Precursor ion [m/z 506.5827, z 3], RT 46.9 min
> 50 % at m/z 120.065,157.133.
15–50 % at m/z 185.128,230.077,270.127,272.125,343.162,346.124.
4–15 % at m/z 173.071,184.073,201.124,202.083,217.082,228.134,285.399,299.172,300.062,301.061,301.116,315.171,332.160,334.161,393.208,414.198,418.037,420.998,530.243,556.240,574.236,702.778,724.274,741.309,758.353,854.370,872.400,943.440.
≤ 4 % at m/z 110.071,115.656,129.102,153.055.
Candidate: AISEELDNALNDIT - 90%
Modifications: none | Molecular formula: C63H104N16O27 | Calculated monoisotopic mass: 1516.7257 Da | Precursor error: +0.4 ppm | Matched intensity: 66% | Backbone bonds with an ion: 6 of 13 | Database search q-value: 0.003 | Organism: Bos taurus | Cleavage: one end was not made by the enzyme
Peak identities:
120.065: y1
157.133: a2
185.128: b2
201.124: int IS
202.083: int DN-CO
217.082: int SE
228.134: int LN
230.077: int DN
299.172: int NAL
301.116: int DNA
343.162: int LDN
346.124: int SEE
414.198: int LDNA
530.243: b5
758.353: b7
872.400: b8
943.440: b9

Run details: Conditions of this sample: material: aldolase protein. The enzyme used for digestion was trypsin. Fragmentation was carried out by HCD.